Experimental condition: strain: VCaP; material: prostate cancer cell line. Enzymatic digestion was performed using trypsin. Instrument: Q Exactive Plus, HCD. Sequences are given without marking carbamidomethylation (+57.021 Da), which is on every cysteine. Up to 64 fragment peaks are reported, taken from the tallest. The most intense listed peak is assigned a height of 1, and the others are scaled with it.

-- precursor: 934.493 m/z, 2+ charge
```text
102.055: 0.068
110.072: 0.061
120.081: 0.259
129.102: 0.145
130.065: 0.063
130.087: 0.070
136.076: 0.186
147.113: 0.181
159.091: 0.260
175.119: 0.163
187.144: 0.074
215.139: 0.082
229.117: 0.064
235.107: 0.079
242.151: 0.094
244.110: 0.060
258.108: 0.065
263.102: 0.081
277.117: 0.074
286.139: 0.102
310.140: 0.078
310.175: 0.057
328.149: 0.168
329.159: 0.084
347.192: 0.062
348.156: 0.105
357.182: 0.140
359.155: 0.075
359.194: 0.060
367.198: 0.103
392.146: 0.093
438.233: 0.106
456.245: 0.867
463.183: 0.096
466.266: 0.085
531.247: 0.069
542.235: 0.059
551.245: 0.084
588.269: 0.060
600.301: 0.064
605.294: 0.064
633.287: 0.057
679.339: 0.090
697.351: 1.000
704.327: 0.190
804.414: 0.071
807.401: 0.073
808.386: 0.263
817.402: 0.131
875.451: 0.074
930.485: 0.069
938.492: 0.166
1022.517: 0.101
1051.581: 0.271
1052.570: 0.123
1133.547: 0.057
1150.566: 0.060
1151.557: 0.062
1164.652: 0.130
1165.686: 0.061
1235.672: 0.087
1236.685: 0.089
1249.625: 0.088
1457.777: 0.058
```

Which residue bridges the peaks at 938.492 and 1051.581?
The distance between the peaks is 113.089, which fits the residue mass of leucine or isoleucine (L/I), 113.084.

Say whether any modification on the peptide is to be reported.
No.

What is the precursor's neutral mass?
In daltons, 1866.971, from (m/z − 1.00728) × 2.

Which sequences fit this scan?
AGLDFEAILLQPGSPPDK, 0.99

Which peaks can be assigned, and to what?
102.055 [immonium E] | 120.081 [immonium F] | 129.102 [y1-H2O] | 130.087 [y1-NH3] | 147.113 [y1] | 229.117 [internal-LD] | 235.107 [internal-DF-CO] | 242.151 [b3] | 263.102 [internal-DF] | 277.117 [internal-FE] | 286.139 [internal-GLD] | 310.140 [internal-PPD] | 348.156 [internal-FEA] | 357.182 [b4] | 359.194 [y3] | 392.146 [internal-DFE] | 438.233 [y4-H2O] | 456.245 [y4] | 463.183 [internal-DFEA] | 551.245 [internal-PGSPPD] | 600.301 [y6] | 605.294 [a6] | 633.287 [b6] | 679.339 [y7-H2O] | 697.351 [y7] | 704.327 [b7] | 807.401 [y8-H2O] | 808.386 [y8-NH3] | 817.402 [b8] | 930.485 [b9] | 938.492 [y9] | 1051.581 [y10] | 1164.652 [y11]

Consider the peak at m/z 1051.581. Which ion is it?
The peak at m/z 1051.581 is assigned to y10, which represents the last 10 residues (LLQPGSPPDK), charge 1+.

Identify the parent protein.
Acylamino-acid-releasing enzyme (APEH, P13798), residues 480 to 497.